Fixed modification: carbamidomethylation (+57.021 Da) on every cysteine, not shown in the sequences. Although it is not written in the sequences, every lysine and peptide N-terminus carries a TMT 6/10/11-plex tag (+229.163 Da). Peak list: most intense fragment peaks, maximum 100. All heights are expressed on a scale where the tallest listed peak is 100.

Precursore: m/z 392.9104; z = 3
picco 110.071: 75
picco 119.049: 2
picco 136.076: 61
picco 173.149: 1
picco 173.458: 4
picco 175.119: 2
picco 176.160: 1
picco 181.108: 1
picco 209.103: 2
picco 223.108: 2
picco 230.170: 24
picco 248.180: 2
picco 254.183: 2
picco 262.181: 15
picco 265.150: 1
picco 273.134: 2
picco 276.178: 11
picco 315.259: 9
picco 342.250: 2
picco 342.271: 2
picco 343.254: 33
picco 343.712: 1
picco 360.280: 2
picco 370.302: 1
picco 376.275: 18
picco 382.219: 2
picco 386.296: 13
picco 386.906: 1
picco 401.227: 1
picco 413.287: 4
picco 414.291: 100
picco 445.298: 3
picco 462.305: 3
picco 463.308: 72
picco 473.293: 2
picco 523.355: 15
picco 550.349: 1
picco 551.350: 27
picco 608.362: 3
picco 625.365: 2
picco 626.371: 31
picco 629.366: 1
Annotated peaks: 230.170: tag ion, 315.259: a1, 343.254: b1, 376.275: y1, 382.219: y5²⁺, 386.296: a2, 386.906: parent-H2O³⁺, 414.291: b2
Rank 1: IACGLGK (confidence 0.80)

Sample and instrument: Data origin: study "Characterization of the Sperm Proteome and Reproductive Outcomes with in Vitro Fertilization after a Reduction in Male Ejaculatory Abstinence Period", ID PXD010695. The biological material was derived from Homo sapiens. Conditions of this sample: material: sperm from semen; clinical group: normal. Proteolysis was carried out with trypsin. These are HCD spectra acquired on Orbitrap Fusion.